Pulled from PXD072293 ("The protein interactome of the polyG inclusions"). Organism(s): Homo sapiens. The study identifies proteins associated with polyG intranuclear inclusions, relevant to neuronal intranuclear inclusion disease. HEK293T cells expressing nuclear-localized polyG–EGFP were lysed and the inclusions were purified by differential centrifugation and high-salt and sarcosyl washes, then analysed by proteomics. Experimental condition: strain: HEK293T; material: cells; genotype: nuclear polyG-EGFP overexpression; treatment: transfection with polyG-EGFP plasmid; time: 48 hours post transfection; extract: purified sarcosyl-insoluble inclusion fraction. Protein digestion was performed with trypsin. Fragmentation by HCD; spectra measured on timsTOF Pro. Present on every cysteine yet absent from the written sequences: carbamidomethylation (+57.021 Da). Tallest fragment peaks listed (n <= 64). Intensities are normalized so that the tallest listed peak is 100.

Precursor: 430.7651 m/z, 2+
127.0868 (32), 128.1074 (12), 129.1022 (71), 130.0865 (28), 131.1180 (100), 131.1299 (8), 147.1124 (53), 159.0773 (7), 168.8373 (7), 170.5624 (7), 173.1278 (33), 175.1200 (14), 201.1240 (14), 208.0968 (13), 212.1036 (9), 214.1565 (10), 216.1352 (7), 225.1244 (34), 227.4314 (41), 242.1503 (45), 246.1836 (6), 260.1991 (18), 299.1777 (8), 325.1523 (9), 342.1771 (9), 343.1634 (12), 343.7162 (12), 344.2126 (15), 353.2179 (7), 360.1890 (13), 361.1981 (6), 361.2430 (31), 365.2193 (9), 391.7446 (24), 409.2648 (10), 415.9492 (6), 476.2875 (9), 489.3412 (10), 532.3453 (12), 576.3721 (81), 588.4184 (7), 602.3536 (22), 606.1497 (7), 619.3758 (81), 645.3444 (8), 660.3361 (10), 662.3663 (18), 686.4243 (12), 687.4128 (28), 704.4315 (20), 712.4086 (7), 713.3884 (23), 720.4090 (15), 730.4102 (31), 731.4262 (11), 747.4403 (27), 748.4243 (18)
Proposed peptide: LQSK[Carbamyl]TIK
Assignment confidence: highly likely, 90%
Close rivals: -
Theoretical neutral mass: 859.5127 Da
Precursor error: +3.4 ppm
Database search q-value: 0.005
Source protein: ELAV-like protein 1 (ELAVL1, Q15717)
Species: Homo sapiens
Neutral mass: 859.516 Da
Stretches of unproven order: none
Identified fragments:
y1	147.1124
y2	260.1991
y3	361.2430
y4	532.3453
y5	619.3758
y6	747.4403
b2	242.1503
y1-H2O	129.1022
y1-NH3	130.0865
y3-NH3	344.2126
y5-NH3	602.3536
y6-NH3	730.4102
y6-H2O²⁺	365.2193
b2-NH3	225.1244
a2	214.1565
int SK[Carbamyl]T-H2O	342.1771
int SK[Carbamyl]T	360.1890